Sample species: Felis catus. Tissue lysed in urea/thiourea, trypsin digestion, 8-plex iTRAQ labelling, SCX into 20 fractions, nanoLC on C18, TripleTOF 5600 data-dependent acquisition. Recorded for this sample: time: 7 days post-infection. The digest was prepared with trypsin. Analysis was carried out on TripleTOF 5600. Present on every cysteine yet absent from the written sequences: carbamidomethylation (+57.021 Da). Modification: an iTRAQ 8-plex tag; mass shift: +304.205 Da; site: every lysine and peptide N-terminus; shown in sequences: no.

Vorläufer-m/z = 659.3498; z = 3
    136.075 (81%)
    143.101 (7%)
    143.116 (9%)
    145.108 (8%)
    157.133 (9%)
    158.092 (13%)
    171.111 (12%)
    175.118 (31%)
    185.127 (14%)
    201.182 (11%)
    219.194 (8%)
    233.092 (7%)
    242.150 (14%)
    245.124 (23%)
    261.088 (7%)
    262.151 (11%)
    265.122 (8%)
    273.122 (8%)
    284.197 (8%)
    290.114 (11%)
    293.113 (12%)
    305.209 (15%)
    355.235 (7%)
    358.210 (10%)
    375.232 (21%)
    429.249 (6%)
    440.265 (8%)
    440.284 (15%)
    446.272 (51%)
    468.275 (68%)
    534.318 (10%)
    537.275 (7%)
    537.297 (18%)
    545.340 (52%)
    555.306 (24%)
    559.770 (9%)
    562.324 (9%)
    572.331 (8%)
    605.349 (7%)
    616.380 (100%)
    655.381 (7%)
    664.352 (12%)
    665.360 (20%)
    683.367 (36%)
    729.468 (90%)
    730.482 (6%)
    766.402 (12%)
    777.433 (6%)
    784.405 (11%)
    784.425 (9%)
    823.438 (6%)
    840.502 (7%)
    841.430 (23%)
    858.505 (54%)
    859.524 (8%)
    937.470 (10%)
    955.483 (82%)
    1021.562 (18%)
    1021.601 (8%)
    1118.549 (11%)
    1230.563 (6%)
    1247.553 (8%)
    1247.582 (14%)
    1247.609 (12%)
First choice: YSQTGNYELAVALSR - 0.99
Formula: C80[13C]7H138N23[15N]O28
Theoretical neutral mass: 1975.0318 Da
Precursor error: -2.1 ppm
Intensity explained: 82%
Protein match: Dolichyl-diphosphooligosaccharide--protein glycosyltransferase 48 kDa subunit (DDOST, A0ABI7ZZP4)
Position in protein: 266-280
Species: Felis catus
Order taken from the database: none
Ions assigned: 136.075 imm. Y | 143.116 int AV-CO | 157.133 int LA-CO | 158.092 y1-NH3 | 171.111 int AV | 175.118 y1 | 185.127 int LA | 242.150 int AVA | 245.124 y2-NH3 | 262.151 y2 | 284.197 int LAV | 293.113 int YE | 355.235 int LAVA | 358.210 y3-NH3 | 375.232 y3 | 429.249 y4-NH3 | 440.284 a1 | 446.272 y4 | 468.275 b1 | 537.297 b2-H2O | 545.340 y5 | 555.306 b2 | 616.380 y6 | 655.381 a3 | 665.360 b3-H2O | 683.367 b3 | 729.468 y7 | 766.402 b4-H2O | 784.405 b4 | 823.438 b5-H2O | 840.502 y8-H2O | 841.430 b5 | 858.505 y8 | 937.470 b6-H2O | 955.483 b6 | 1021.562 y9 | 1118.549 b7 | 1230.563 b8-NH3 | 1247.582 b8